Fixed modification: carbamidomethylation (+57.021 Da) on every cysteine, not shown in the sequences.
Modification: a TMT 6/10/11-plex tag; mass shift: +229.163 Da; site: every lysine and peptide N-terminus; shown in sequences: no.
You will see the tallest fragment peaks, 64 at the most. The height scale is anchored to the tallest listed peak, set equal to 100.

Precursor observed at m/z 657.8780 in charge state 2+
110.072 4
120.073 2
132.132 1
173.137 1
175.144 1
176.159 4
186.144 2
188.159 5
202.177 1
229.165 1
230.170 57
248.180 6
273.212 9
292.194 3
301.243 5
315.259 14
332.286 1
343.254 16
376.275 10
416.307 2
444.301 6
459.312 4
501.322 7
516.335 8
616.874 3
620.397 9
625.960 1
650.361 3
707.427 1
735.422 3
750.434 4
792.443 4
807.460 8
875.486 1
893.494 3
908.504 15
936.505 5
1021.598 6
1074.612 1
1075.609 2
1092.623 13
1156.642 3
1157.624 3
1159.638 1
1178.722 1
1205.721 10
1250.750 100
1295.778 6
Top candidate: LTGFSGM[Oxidation]K
Confidence in the match: confident, 99%
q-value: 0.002
From protein: Selenide, water dikinase 2 (SEPHS2, Q99611)
Residues: 51-58
Species: Homo sapiens
Neutral mass: 1313.741 Da
Residues whose order the peaks leave open: F4-S5
Interpreted peaks:
- cleaved tag, 230.170
- b1, 343.254
- y7-CH4SO, 908.504
- a1, 315.259
- y1, 376.275
- y3-CH4SO, 516.335
- y6-CH4SO, 807.460
- b3, 501.322
- b2, 444.301
- y5-CH4SO, 750.434
- b6, 792.443
- y2-CH4SO, 459.312
- b5, 735.422
- a2, 416.307
- a5, 707.427
- b7-CH4SO, 875.486

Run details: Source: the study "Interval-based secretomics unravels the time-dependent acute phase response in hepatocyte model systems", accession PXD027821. The sample material stems from Homo sapiens. The sample: material: secretome (cell culture supernatant). The proteins underwent trypsin digestion. Spectrometer: Q Exactive.